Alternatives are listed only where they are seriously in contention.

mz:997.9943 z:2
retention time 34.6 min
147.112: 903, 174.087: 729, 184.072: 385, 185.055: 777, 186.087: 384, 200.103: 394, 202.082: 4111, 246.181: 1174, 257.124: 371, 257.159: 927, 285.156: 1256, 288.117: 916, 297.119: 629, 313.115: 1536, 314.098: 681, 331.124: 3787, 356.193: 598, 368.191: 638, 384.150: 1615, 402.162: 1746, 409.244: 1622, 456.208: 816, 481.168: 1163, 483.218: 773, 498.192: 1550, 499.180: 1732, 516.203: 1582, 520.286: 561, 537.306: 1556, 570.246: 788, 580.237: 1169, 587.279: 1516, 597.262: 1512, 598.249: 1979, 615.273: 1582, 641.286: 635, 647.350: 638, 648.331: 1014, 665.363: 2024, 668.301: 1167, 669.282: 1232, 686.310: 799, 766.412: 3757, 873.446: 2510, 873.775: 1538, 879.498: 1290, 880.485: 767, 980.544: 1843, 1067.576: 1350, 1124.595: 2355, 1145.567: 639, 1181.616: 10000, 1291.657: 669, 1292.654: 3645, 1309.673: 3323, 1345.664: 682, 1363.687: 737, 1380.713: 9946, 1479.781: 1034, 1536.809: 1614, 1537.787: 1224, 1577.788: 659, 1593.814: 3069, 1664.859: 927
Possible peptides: {"NSEAGGVAQGGSTLTQQYVK": "99%"}
Mods: none
Error: +1.8 ppm
Bonds covered: 18 of 19
From protein: Penicillin-binding transpeptidase (Partial match) (FRAAL1281, Q0RR79)
Residues: 366-385
Organism: Frankia alni
Fragment matches: {"y11+": 1181.616, "y13+": 1380.713, "b2+": 202.082, "b3+": 331.124, "y6+": 766.412, "y12-NH3+": 1292.654, "y12+": 1309.673, "y16+": 1593.814, "y10+": 1124.595, "y5+": 665.363, "b7-NH3+": 598.249, "y8+": 980.544, "b4+": 402.162, "b6-NH3+": 499.180, "y3+": 409.244, "b4-H2O+": 384.150, "y15+": 1536.809, "b6+": 516.203, "b7+": 615.273, "y4+": 537.306, "b6-H2O+": 498.192, "b3-H2O+": 313.115, "a7+": 587.279, "b7-H2O+": 597.262, "y9+": 1067.576, "y7+": 879.498, "AGGV internal": 285.156, "b8-NH3+": 669.282, "y2+": 246.181, "b8-H2O+": 668.301, "y14+": 1479.781, "y5-NH3+": 648.331, "y17+": 1664.859, "SEA internal": 288.117, "y1+": 147.112, "b8+": 686.310, "b2-NH3+": 185.055, "y13-NH3+": 1363.687, "a2+": 174.087, "b3-NH3+": 314.098, "y12-H2O+": 1291.657, "GVAQ internal": 356.193, "AQ internal": 200.103, "b2-H2O+": 184.072, "QG internal": 186.087, "QQ internal": 257.124}

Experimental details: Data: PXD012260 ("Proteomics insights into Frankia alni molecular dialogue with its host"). The material is from Frankia alni ACN14a. Sample conditions: strain: ACN14a. Digestion enzyme: trypsin. Acquisition instrument: Q Exactive.